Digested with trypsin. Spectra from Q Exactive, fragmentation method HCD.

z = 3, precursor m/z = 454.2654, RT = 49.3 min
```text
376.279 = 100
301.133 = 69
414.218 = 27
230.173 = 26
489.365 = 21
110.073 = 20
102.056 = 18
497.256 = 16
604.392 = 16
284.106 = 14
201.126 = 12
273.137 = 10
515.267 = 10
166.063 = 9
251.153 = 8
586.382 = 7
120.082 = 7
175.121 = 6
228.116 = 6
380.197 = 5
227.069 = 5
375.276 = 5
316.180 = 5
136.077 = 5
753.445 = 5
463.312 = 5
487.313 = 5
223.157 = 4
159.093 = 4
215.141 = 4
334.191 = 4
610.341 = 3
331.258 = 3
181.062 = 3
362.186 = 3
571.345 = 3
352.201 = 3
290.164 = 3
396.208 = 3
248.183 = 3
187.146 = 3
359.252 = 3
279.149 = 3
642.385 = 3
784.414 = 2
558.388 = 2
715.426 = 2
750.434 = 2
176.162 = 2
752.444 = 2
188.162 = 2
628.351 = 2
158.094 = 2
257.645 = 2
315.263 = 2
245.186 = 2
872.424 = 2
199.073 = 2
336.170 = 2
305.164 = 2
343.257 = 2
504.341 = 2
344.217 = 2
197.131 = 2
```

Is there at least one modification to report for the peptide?
Yes. Modification entry: a TMT 6/10/11-plex tag on K9.

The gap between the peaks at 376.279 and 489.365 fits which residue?
The gap comes to 113.086. The residue that fits is leucine or isoleucine (L/I), residue mass 113.084.

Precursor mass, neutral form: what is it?
It comes to 1359.774 Da, via (m/z − 1.00728) × 3.

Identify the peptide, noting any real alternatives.
YHLTIEDLK(tmt)
Conf.: 99%
Not ruled out: none found

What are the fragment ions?
102.06 [imm. E], 110.07 [imm. H], 136.08 [imm. Y], 187.15 [LT-CO internal], 197.13 [LT-H2O internal], 215.14 [LT internal], 223.16 [HL-CO internal], 230.17 [whole tag], 245.19 [y2²⁺], 251.15 [HL internal], 273.14 [a2], 301.13 [b2], 334.19 [HLT-H2O internal], 352.20 [HLT internal], 359.25 [y1-NH3], 376.28 [y1], 396.21 [b3-H2O], 414.22 [b3], 489.37 [y2], 497.26 [b4-H2O], 515.27 [b4], 586.38 [y3-H2O], 604.39 [y3], 610.34 [b5-H2O], 628.35 [b5], 715.43 [y4-H2O], 872.42 [b7]